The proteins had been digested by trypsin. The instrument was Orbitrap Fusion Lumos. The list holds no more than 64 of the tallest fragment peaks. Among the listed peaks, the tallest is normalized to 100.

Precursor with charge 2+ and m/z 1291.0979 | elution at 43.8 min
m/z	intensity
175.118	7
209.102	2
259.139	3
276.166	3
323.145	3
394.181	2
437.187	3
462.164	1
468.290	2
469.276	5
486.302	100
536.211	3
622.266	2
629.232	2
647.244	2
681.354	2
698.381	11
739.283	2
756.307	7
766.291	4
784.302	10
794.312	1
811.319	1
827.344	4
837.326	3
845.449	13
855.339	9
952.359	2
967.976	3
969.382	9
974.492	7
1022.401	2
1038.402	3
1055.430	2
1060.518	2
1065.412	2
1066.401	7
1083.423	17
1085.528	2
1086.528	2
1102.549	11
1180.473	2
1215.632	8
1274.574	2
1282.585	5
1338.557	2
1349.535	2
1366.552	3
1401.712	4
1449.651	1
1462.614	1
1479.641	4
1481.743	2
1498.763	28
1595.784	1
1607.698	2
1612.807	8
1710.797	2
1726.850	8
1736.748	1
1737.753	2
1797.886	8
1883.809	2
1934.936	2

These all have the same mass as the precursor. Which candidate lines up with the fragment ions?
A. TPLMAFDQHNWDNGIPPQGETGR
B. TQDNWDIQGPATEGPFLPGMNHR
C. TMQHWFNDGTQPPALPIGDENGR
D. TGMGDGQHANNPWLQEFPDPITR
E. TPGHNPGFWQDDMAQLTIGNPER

Choice D, TGMGDGQHANNPWLQEFPDPITR. The b and y ions that match come to 1 for A, 1 for B, 3 for C, 28 for D and 1 for E.

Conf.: 0.99
Assigned peaks: y1 (175.118) | internal HA (209.102) | y2-NH3 (259.139) | y2 (276.166) | internal GQH (323.145) | internal GQHA (394.181) | internal HANN (437.187) | b5 (462.164) | y4-H2O (468.290) | y4-NH3 (469.276) | y4 (486.302) | b7-H2O (629.232) | b7 (647.244) | y6-NH3 (681.354) | y6 (698.381) | a8 (756.307) | b8-H2O (766.291) | b8 (784.302) | a9 (827.344) | b9-H2O (837.326) | y7 (845.449) | b9 (855.339) | b10-NH3 (952.359) | y16^2+ (967.976) | b10 (969.382) | y8 (974.492) | a11 (1055.430) | y18^2+ (1060.518) | b11-H2O (1065.412) | b11-NH3 (1066.401) | b11 (1083.423) | y9-NH3 (1085.528) | y9-NH3 iso1 (1086.528) | y9 (1102.549) | b12 (1180.473) | y10 (1215.632) | parent-NH3^2+ (1282.585) | a13 (1338.557) | b13-NH3 (1349.535) | b13 (1366.552) | y11 (1401.712) | b14-NH3 (1462.614) | b14 (1479.641) | y12-NH3 (1481.743) | y12 (1498.763) | y13-NH3 (1595.784) | b15 (1607.698) | y13 (1612.807) | y14 (1726.850) | b16 (1736.748) | b16 iso1 (1737.753) | y15 (1797.886) | b17 (1883.809) | y16 (1934.936)